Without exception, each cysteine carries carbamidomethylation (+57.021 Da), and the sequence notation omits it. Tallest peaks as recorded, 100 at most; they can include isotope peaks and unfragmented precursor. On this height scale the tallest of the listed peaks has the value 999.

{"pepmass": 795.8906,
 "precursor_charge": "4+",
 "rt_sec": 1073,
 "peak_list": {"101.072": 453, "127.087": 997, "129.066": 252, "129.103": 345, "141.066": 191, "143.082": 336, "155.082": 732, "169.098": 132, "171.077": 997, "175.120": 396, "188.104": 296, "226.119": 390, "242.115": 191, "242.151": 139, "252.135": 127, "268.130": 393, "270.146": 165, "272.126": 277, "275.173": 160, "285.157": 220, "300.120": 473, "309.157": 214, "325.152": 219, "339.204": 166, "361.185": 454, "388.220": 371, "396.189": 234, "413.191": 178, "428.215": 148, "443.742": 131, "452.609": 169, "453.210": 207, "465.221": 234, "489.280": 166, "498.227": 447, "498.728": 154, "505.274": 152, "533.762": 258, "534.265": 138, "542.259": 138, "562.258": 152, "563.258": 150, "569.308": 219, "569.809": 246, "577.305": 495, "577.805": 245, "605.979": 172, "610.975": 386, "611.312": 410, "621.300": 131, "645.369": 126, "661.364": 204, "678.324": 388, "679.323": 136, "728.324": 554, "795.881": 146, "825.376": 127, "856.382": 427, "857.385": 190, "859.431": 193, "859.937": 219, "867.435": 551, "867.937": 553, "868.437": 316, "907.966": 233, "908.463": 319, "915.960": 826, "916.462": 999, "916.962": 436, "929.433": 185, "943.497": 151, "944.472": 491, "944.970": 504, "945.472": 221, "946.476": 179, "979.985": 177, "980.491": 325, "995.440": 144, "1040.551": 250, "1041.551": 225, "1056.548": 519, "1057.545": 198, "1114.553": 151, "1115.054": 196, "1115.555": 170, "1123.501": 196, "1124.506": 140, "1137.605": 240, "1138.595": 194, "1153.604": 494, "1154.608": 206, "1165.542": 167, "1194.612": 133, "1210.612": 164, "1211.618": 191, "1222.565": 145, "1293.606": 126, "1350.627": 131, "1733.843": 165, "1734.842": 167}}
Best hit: GAP(+15.99)GEKGEGGPP(+15.99)GVAGPP(+15.99)GGSGPAGPPGP(+15.99)QGVKGER
Confidence in the match: 55%
Other contenders: GAP(+15.99)GEKGEGGPP(+15.99)GVAGPP(+15.99)GGSGPAGPP(+15.99)GPQGVKGER (confidence 5%); other (confidence 40%)
The doubt is over which residue is modified.
Annotation (top candidate):
a2: 101.072
b2: 129.066
y1: 175.120
internal AGP: 226.119
b3: 242.115
internal GPP: 252.135
internal GPP(+15.99): 268.130
internal P(+15.99)GV: 270.146
internal QGV: 285.157
internal P(+15.99)GE: 300.120
internal GPPG: 309.157
internal GGPP(+15.99): 325.152
y3: 361.185
internal PGP(+15.99)Q: 396.189
internal P(+15.99)GEK: 428.215
y8^2: 443.742
internal PGP(+15.99)QG: 453.210
y4: 489.280
b13^2: 562.258
y11^2: 569.308
y11^2 13C: 569.809
y20^3: 610.975
y20^3 13C: 611.312
y6: 645.369
b10: 856.382
b10 13C: 857.385
y19^2: 867.435
y19^2 13C: 867.937
y19^2 13C2: 868.437
y20^2: 915.960
y20^2 13C: 916.462
y20^2 13C2: 916.962
y9: 943.497
y21^2: 944.472
y21^2 13C: 944.970
y21^2 13C2: 945.472
y22^2: 979.985
y33^3: 980.491
y10: 1040.551
y10 13C: 1041.551
y25^2: 1114.553
y25^2 13C: 1115.054
y25^2 13C2: 1115.555
b13: 1123.501
b13 13C: 1124.506
y11: 1137.605
y12: 1194.612
b14: 1222.565
b15: 1293.606
b16: 1350.627
y19: 1733.843
y19 13C: 1734.842

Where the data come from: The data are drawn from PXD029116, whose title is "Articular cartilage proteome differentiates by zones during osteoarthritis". Sample source (organism): Homo sapiens. Sample conditions: material: articular cartilage; extract: superficial zone. Enzyme: trypsin. Data acquired on Q Exactive.